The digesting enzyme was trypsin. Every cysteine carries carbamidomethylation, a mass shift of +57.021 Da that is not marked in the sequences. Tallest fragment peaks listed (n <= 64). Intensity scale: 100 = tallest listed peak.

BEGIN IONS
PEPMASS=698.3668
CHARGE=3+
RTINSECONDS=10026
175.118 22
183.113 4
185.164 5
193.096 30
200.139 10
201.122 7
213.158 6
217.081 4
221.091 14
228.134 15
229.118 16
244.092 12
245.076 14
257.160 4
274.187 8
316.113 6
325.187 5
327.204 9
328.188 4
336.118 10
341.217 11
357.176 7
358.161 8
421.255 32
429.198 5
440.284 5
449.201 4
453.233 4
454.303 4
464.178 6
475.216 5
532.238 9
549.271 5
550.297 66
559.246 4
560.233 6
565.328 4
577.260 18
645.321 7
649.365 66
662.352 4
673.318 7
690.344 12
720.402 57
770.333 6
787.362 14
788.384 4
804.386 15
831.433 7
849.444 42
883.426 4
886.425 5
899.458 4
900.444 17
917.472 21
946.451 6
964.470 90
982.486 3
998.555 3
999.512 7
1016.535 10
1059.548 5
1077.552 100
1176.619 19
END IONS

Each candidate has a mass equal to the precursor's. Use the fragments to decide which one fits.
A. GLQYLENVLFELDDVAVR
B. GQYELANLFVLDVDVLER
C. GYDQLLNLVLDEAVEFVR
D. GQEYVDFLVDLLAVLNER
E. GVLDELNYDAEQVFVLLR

Select C (GYDQLLNLVLDEAVEFVR). Count the b and y ions that match: 4 for A, 1 for B, 19 for C, 2 for D and 1 for E.

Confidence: near certain, 99%
Assigned peaks: 175.118 is y1+ | 274.187 is y2+ | 421.255 is y3+ | 550.297 is y4+ | 649.365 is y5+ | 325.187 is y5++ | 720.402 is y6+ | 849.444 is y7+ | 964.470 is y8+ | 1077.552 is y9+ | 1176.619 is y10+ | 221.091 is b2+ | 336.118 is b3+ | 464.178 is b4+ | 577.260 is b5+ | 690.344 is b6+ | 804.386 is b7+ | 917.472 is b8+ | 1016.535 is b9+ | 257.160 is y2-NH3+ | 831.433 is y7-H2O+ | 1059.548 is y9-H2O+ | 559.246 is b5-H2O+ | 560.233 is b5-NH3+ | 673.318 is b6-NH3+ | 787.362 is b7-NH3+ | 899.458 is b8-H2O+ | 900.444 is b8-NH3+ | 999.512 is b9-NH3+ | 193.096 is a2+ | 662.352 is a6+ | 185.164 is internal-LV-CO | 200.139 is internal-LN-CO | 201.122 is internal-LD-CO | 213.158 is internal-LV | 217.081 is internal-DE-CO | 228.134 is internal-LN | 229.118 is internal-LD | 244.092 is internal-DQ | 245.076 is internal-DE | 316.113 is internal-DEA | 327.204 is internal-NLV | 328.188 is internal-VLD | 341.217 is internal-LLN | 357.176 is internal-DQL | 358.161 is internal-LDE | 429.198 is internal-LDEA | 440.284 is internal-LNLV | 454.303 is internal-LLNL